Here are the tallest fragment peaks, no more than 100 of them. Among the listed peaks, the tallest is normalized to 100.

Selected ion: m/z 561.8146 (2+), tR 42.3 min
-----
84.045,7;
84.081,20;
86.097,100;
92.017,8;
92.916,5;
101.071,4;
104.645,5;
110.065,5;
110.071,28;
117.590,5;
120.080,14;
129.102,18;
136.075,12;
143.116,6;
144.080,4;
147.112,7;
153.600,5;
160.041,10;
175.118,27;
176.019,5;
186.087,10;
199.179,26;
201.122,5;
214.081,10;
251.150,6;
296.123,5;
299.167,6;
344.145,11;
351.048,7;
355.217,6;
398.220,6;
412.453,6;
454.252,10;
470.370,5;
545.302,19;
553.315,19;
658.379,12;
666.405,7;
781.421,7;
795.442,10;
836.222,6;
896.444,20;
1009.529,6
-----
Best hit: ILDDIVAHAR
P(correct): 99%
PTMs: none; Molecular formula: C49H83N15O15; Calculated mass: 1121.6193 Da; Precursor error: -4.1 ppm; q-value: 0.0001; From protein: MPN domain-containing protein (NITMOv2_2403, A0A0K2GCZ1); Residues: 10-19; Taxon: Nitrospira moscoviensis; Order not fixed by the main ion series: A7-A9
Assignments: 86.097 = immonium L/I, 110.071 = immonium H, 175.118 = y1, 199.179 = a2, 344.145 = int(LDD), 454.252 = y4, 553.315 = y5, 666.405 = y6, 781.421 = y7, 896.444 = y8, 1009.529 = y9

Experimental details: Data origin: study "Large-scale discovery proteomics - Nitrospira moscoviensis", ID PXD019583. Source species: Nitrospira moscoviensis. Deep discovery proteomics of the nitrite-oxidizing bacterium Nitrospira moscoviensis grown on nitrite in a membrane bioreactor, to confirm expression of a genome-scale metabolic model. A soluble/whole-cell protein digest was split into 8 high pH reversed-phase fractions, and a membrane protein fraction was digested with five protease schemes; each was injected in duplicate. Conditions of this sample: run type: fraction series; strain: M-1; genome: NZ_CP011801.1; material: cells; medium: NOB mineral salts medium with nitrite; setting: membrane bioreactor, steady state; extract: soluble protein fraction, high pH reversed-phase fractionated; fraction: high pH fraction 4. Digestion of the proteins employed trypsin. Instrument of acquisition: Q Exactive.